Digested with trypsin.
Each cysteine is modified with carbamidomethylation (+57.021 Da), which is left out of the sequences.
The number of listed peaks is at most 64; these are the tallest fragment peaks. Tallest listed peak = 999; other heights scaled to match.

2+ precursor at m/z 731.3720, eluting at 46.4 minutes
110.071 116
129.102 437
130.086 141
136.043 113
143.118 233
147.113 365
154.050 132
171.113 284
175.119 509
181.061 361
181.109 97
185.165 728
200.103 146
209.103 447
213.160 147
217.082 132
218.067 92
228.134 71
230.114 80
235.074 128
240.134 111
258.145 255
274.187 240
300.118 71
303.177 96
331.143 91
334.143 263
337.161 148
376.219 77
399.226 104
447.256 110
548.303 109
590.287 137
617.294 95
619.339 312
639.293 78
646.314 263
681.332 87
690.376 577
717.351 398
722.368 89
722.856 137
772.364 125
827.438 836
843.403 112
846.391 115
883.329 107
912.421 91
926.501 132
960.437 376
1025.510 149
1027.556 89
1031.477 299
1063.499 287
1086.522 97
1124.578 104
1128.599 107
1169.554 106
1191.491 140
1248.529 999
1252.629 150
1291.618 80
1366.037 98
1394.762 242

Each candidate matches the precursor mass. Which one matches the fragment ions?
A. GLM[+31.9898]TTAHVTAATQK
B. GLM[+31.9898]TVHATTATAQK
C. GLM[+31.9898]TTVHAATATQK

Select C (GLM[+31.9898]TTVHAATATQK). Matched b and y ions: 13 for A, 10 for B and 17 for C.

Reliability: high, 90%
Fragment ions: 147.113 y1; 376.219 y3; 447.256 y4; 548.303 y5; 619.339 y6; 690.376 y7; 827.438 y8; 926.501 y9; 1027.556 y10; 1128.599 y11; 1291.618 y12; 646.314 y12(2+); 171.113 b2; 334.143 b3; 772.364 b7; 843.403 b8; 1086.522 b11; 129.102 y1-H2O; 130.086 y1-NH3; 258.145 y2-NH3; 617.294 b6-H2O; 1169.554 b12-H2O; 143.118 a2; 722.368 precursor-H2O(2+); 722.856 precursor-NH3(2+); 110.071 H immonium